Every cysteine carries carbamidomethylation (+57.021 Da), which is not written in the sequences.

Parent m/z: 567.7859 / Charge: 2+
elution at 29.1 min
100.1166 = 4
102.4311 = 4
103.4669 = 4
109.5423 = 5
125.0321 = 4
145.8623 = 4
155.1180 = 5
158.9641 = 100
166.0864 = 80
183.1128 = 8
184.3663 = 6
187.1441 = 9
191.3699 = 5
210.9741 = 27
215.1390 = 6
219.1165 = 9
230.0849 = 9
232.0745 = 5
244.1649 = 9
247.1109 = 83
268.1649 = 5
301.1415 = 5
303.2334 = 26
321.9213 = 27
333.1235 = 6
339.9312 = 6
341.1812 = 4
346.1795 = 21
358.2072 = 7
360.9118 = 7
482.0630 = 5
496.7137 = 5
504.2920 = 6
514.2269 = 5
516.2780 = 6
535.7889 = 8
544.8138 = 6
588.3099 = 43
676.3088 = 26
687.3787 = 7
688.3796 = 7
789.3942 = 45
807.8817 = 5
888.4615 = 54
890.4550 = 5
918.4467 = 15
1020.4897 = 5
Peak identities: b2-64 183.1128, a2 219.1165, y2 244.1649, b2 247.1109, y3-17 341.1812, b3 346.1795, y3 358.2072, y5 516.2780, prec-64(2+) 535.7889, y6 676.3088, y7 789.3942, y8 888.4615
Interpretation: VM[Oxidation]VICSANPK
Posterior probability: 99%
PTMs: oxidation on M2 | Formula: C47H83N13O15S2 | Monoisotopic mass: 1133.5573 Da | Mass error: -0.0 ppm | Bond coverage: 6 of 9 | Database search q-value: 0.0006 | From protein: Large ribosomal subunit protein bL36 (rpmJ, P73300) | Organism: Synechocystis sp. | Neutral mass: 1133.557 Da | Stretches of unproven order: V1-M2, S6-A7, P9-K10

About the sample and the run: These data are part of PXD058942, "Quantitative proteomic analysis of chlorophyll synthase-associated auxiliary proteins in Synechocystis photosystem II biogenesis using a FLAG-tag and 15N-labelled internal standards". Organism(s): Synechocystis sp. PCC 6803. The study examines how chlorophyll synthase (ChlG) associates with Ycf39 and the high-light-inducible proteins HliC and HliD during photosystem II biogenesis in Synechocystis. FLAG-tagged ChlG complexes were pulled down from thylakoid membranes and quantified by mass spectrometry against 15N-labelled artificial protein standards. The deposited runs are two replicate pulldowns from the HliC knock-out strain after a shift to high light. Sample details: strain: FLAG-ChlG/ΔchlG/ΔhliC; genotype: FLAG-tagged ChlG, chlG deletion, hliC knockout; material: thylakoid membranes; treatment: high light (300 µmol photons m-2 s-1); time: 2 h high light; medium: BG11; extract: anti-FLAG pulldown of FLAG-ChlG complexes. The proteins were cleaved with trypsin. The data come from Q Exactive HF.